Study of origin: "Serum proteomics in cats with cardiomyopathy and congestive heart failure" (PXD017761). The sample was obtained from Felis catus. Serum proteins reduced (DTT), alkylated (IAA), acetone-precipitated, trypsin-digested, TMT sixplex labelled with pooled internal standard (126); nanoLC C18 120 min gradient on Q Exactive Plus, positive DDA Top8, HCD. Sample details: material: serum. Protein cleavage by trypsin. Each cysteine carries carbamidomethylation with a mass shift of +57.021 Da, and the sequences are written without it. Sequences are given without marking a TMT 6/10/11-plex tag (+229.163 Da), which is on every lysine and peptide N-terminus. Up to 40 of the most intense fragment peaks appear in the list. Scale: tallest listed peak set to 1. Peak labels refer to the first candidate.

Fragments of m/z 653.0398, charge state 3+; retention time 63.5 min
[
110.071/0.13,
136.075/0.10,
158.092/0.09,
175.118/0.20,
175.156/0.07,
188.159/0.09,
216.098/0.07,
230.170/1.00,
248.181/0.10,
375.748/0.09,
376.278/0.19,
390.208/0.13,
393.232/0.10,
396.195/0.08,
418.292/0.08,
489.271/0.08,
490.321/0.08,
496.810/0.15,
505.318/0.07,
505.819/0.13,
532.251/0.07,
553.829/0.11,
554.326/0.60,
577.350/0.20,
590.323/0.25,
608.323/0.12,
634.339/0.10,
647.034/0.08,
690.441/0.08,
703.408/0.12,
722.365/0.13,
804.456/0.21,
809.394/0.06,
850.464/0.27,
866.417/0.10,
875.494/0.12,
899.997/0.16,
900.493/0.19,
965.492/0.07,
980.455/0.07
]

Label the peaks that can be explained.
376.278 -> y1; 490.321 -> y2; 577.350 -> y3; 690.441 -> y4; 850.464 -> y5; 965.492 -> y6; 393.232 -> b1; 375.748 -> b2++; 496.810 -> b4++; 554.326 -> b5++; 634.339 -> b6++; 647.034 -> parent-H2O+++; 136.075 -> imm(Y); 230.170 -> intact tag

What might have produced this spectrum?
YKIEN(+0.98)CLSNK
Assignment confidence: high, 99%